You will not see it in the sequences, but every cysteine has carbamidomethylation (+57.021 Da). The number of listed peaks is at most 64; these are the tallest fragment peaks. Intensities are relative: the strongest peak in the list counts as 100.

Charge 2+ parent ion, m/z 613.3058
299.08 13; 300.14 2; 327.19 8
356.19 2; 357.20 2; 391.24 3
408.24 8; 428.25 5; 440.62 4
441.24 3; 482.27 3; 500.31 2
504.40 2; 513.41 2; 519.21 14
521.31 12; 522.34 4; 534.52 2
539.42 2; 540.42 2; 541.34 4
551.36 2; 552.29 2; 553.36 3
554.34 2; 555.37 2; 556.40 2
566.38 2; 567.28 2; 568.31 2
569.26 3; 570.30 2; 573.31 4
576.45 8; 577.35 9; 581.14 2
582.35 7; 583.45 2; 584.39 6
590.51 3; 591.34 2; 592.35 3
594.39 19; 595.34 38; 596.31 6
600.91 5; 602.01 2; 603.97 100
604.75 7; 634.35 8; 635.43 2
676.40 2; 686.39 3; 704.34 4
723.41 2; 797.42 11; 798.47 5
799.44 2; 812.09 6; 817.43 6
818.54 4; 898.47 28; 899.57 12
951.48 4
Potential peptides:
1. LM[Oxidation]M[Oxidation]ILAMNEK | 0.40
2. YYTYLIM[Oxidation]NK as its M+1 isotope | 0.25
3. anything else | 0.35
Different peptides fit this precursor.
Observed mass: 1224.597 Da
Labelled peaks for the first candidate: prec-H2O++ at 603.97 | y4 or b4 at 521.31 | b3 at 408.24 | b5 at 634.35 | y5 at 592.35 | b5 isotope at 635.43

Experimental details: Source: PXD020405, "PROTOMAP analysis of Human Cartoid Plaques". Species of origin: Homo sapiens. Conditions of this sample: material: carotid atherosclerotic plaque tissue; clinical group: carotid atherosclerosis; method: SDS-PAGE in-gel tryptic digest, label-free LC-MS/MS; fraction: gel band 8. The peptides come from proteins digested with trypsin. Precursor fragmentation: CID. Fragment tolerance: 0.5 m/z.